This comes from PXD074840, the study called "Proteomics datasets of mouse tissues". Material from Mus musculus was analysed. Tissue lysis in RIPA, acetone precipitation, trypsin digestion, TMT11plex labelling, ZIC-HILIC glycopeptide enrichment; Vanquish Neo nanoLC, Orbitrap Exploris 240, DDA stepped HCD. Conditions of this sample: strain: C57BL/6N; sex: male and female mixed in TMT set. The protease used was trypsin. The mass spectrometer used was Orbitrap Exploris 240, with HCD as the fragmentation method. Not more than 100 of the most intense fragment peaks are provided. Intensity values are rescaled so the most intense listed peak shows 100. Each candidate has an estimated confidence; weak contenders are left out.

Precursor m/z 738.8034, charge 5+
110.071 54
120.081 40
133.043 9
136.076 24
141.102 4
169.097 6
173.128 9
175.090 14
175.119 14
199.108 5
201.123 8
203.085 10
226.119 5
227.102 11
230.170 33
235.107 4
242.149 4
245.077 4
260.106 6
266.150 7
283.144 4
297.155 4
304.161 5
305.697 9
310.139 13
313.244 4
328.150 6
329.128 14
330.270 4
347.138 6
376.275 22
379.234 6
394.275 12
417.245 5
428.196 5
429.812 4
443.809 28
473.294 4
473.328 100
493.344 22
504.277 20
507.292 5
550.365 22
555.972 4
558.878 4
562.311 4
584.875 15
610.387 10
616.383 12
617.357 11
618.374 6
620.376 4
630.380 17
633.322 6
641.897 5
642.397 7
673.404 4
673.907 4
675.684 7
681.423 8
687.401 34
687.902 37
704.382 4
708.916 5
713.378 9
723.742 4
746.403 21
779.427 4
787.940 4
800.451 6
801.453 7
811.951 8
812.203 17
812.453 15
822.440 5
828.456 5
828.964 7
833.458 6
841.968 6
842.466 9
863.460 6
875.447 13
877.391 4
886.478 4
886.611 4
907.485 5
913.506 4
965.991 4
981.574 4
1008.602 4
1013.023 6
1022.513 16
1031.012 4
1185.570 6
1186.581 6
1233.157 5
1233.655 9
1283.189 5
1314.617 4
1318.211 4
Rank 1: MAGSVPPALQLQDLTALEERHPDLVVEVAHPK[TMT6plex]
Confidence: 90%
Mods: a TMT 6/10/11-plex tag on K32
Precursor error: -0.2 ppm
Matched intensity: 30%
Protein's organism: Mus musculus
Residues whose order the peaks leave open: M1-A2, V5-Q10, L11-V25, V26-V28
Annotated peaks:
mz,ion
376.275,y1
473.328,y2
610.387,y3
305.697,y3 2+
681.423,y4
1008.602,y7
913.506,y22 3+
203.085,b2
260.106,b3
347.138,b4
329.128,b4-H2O
428.196,b5-H2O
175.090,a2
266.150,PPA internal
379.234,PPAL internal
507.292,PPALQ internal
620.376,PPALQL internal
110.071,imm. H
230.170,whole tag